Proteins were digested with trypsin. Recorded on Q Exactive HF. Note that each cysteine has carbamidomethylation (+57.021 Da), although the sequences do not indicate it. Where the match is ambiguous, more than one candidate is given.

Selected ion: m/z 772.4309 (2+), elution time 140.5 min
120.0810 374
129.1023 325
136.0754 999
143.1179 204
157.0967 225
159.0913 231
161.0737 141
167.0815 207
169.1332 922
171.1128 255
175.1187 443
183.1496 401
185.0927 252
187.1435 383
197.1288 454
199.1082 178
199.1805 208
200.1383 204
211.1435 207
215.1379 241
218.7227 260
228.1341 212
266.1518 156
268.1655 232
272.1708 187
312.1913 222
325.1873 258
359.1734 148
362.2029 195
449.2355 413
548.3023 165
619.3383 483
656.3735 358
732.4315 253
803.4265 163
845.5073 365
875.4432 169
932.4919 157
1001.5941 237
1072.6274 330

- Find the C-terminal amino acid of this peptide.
  The residue is lysine (K).

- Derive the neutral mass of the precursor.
  Applying (m/z − 1.00728) × 2 yields 1542.847 Da.

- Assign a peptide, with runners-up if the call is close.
  GMSPVAGVIIAVSSGAK
Assignment confidence: 99%

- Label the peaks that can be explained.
  y4 = 362.20; y5 +S = 449.24; y6 +V = 548.30; y7 +A = 619.34; y8 +I = 732.43; y9 +I = 845.51; y11 +GV = 1001.59; y12 +A = 1072.63; y1-H2O = 129.10; y2-H2O = 200.14; a2 = 161.07; VAG internal = 228.13; PVA internal = 268.17; PVAG internal = 325.19

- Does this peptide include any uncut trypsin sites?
  None.

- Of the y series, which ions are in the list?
  y4, y5, y6, y7, y8, y9, y11 and y12.

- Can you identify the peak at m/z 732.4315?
  It is y8 at m/z 732.4315: the last 8 residues (IAVSSGAK), charge 1+.